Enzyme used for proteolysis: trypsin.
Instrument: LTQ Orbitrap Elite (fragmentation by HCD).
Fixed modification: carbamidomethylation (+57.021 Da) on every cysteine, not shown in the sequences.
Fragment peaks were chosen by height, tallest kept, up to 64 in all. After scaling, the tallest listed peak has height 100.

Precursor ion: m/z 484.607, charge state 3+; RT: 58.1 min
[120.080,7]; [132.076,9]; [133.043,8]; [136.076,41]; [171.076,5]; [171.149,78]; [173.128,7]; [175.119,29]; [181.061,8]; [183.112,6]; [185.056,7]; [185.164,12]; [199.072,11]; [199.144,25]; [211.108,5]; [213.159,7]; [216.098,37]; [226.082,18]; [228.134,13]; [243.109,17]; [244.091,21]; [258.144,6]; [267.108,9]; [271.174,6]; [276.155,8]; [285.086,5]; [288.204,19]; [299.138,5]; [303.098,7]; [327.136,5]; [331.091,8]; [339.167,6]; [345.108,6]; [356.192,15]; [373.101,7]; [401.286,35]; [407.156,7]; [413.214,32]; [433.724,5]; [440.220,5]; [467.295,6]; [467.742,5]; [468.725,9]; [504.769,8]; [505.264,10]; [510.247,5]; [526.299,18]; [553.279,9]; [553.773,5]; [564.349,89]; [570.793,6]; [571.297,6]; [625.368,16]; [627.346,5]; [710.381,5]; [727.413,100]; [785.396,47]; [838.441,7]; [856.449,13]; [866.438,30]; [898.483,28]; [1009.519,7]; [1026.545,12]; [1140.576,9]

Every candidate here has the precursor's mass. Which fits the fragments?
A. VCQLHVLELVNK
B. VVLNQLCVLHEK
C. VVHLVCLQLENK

Result: B, VVLNQLCVLHEK. Matching the b and y ions to the spectrum gives 0 for A, 10 for B and 2 for C.

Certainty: secure, 99%
Interpreted peaks: 276.155 = y2; 413.214 = y3; 526.299 = y4; 625.368 = y5; 785.396 = y6; 898.483 = y7; 1026.545 = y8; 1140.576 = y9; 570.793 = y9²⁺; 199.144 = b2; 258.144 = y2-H2O; 1009.519 = y8-NH3; 504.769 = y8-H2O²⁺; 505.264 = y8-NH3²⁺; 171.149 = a2; 356.192 = int LNQ; 510.247 = int CVLH; 133.043 = immonium C(cam); 571.297 = y9²⁺ M+1